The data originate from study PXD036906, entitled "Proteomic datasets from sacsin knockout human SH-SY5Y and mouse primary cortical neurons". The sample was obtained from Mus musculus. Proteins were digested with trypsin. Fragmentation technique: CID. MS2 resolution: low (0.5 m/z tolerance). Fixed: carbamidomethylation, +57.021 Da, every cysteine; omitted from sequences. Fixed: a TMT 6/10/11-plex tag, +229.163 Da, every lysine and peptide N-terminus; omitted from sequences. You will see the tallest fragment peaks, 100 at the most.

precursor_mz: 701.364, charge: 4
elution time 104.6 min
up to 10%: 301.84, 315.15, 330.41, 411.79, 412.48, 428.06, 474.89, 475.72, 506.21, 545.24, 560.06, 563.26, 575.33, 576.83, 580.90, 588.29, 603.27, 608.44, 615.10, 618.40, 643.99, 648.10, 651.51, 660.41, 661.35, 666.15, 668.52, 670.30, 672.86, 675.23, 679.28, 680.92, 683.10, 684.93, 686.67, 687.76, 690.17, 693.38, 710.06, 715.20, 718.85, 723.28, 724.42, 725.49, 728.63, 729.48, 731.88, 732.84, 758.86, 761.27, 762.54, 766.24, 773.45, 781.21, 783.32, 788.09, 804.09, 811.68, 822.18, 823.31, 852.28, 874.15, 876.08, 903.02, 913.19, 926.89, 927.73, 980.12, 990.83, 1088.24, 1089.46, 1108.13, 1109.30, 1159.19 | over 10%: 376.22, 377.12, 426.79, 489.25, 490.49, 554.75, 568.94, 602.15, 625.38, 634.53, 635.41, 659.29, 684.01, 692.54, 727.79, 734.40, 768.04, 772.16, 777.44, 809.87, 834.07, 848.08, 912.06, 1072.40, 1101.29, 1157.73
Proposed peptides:
1. YLCDAQQCADVIWQYGLLK (confidence 0.99)
Modified residues: only the fixed ones; Monoisotopic mass: 2801.4286 Da; Backbone bonds with an ion: 15 of 18; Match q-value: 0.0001; Protein's organism: Mus musculus; Neutral mass: 2801.427 Da; Order not fixed by the main ion series: Y1-L2, W13-Y15
Ions assigned:
  376.22 y1
  489.25 y2
  834.07 b12^2
  777.44 b11^2
  1101.29 b16^2
  1157.73 b17^2
  625.38 y8^2
  768.04 y11^2
  659.29 y4
  377.12 y1 M+1
  554.75 b7^2
  912.06 y13^2
  848.08 y12^2
  426.79 b5^2
  727.79 b10^2
  602.15 y3
  568.94 y7^2
  1072.40 b15^2
  670.30 b9^2
  660.41 y4 M+1
  852.28 b5
  666.15 b3
  781.21 b4
  603.27 y3 M+1
  506.21 b2